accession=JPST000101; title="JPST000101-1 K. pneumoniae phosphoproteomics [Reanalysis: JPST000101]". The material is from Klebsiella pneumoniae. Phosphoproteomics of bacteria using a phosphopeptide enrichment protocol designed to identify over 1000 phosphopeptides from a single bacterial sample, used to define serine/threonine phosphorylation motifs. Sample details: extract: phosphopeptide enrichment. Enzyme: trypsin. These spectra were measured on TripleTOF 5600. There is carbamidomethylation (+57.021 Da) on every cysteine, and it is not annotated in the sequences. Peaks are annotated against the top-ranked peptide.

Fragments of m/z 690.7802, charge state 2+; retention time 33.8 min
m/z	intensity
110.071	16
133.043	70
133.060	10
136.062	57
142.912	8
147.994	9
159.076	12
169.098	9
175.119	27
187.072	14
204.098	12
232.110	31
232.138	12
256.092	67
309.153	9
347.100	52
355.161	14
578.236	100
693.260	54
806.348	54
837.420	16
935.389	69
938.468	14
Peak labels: 133.04 [C(cam) immonium], 159.08 [a2], 175.12 [y1], 187.07 [b2], 232.14 [y2], 347.10 [b3], 578.24 [y5], 693.26 [y6], 806.35 [y7], 935.39 [y8]
What it could be: {"ADCVEIDGCEGR": "99%"}
Modifications: only the fixed ones
Chemical formula: C52H85N17O23S2
Cleavages seen: 8 of 11
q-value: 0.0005
Organism: Klebsiella pneumoniae
Observed mass: 1379.546 Da
Stretches of unproven order: A1-D2, G8-E10